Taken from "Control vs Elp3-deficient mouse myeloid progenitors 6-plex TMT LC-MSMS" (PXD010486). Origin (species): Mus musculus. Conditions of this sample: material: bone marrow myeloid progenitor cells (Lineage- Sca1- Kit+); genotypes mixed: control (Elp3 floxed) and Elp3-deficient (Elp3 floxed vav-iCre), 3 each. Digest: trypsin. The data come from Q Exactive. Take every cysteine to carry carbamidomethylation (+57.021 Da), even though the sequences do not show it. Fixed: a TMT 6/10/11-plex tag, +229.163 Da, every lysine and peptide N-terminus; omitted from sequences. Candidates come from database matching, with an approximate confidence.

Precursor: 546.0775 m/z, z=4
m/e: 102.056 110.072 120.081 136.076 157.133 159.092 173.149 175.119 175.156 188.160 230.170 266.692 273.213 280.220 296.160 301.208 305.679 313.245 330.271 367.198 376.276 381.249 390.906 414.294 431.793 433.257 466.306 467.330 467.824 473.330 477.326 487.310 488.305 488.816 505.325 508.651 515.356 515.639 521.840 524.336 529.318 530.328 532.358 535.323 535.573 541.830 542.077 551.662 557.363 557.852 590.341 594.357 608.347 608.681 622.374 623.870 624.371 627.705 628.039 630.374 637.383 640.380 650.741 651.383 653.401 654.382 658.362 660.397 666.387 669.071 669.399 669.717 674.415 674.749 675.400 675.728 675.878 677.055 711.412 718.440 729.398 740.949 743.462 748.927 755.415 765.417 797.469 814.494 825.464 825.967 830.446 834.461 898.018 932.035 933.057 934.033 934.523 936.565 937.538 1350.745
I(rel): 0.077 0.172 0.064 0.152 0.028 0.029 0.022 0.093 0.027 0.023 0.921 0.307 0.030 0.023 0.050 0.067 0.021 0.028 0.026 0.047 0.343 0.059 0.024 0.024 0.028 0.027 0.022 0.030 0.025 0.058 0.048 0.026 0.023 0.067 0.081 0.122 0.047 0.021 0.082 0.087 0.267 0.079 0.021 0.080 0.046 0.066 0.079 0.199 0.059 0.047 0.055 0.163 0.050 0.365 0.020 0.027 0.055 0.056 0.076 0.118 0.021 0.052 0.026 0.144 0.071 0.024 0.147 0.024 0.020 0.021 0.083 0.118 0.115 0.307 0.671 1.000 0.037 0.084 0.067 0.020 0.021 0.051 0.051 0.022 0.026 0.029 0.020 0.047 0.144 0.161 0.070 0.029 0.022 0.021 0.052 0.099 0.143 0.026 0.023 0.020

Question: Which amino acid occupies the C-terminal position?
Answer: Lysine (K)

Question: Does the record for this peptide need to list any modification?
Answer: No, nothing to report.

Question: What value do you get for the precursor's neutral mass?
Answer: Result 2180.281 Da; calc: (m/z − 1.00728) × 4.

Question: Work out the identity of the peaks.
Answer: y1 = 376.276; y2^2 = 266.692; y9^3 = 508.651; y10^3 = 551.662; y12^3 = 627.705; b1 = 301.208; b2 = 414.294; b3 = 529.318; b4 = 658.362; b5 = 729.398; b6 = 830.446; b7^2 = 594.357; b8^2 = 675.878; b9^2 = 711.412; b11^2 = 825.464; y2-NH3 = 515.356; y3-NH3 = 630.374; y4-NH3 = 743.462; y5-NH3 = 814.494; y8-NH3^2 = 718.440; y12-H2O^2 = 932.035; a1 = 273.213; prec-NH3^4 = 541.830; int TKY = 622.374; immonium E = 102.056; immonium Y = 136.076; intact tag = 230.170; prec-NH3^4+i = 542.077; y12^3+i = 628.039; b11^2+i = 825.967

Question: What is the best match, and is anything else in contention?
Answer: {"ALDEATKYALDRK": 0.99}

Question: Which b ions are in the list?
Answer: b1, b2, b3, b4, b5, b6, b7, b8, b9 and b11.

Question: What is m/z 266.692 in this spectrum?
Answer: m/z 266.692 corresponds to y2^2, i.e. the last 2 residues (RK), charge 2+.